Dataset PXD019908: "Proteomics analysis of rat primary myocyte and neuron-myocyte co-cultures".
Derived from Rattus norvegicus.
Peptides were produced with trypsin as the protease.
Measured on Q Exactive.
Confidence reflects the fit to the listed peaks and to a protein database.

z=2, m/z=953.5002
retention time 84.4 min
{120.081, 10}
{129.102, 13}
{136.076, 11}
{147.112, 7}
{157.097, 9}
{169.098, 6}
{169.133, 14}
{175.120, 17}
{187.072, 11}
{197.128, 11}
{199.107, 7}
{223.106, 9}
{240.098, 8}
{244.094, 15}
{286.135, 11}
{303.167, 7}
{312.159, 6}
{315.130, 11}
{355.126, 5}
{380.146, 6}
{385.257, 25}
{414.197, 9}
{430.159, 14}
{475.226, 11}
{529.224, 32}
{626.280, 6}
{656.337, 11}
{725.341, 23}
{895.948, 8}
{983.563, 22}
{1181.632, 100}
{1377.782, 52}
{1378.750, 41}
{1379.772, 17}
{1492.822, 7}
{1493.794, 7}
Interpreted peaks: 129.102 a2 | 157.097 b2 | 169.098 PA internal | 169.133 PV-CO internal | 175.120 y1 | 187.072 GE internal | 197.128 PV internal | 199.107 PT internal | 244.094 QD internal | 286.135 b3 | 315.130 GEQ internal | 385.257 y3 | 414.197 b4 | 430.159 GEQD internal | 529.224 b5 | 626.280 b6 | 725.341 b7 | 983.563 y9 | 1181.632 y11 | 1377.782 y13 | 1492.822 y14
Call: VGEQDPVPTPAELTSPIR (0.99)
Modified residues: none; Molecular formula: C83H136N22O29; Calculated monoisotopic mass: 1904.9844 Da; Mass error: +0.8 ppm; Matched intensity: 72%; Measured neutral mass: 1904.986 Da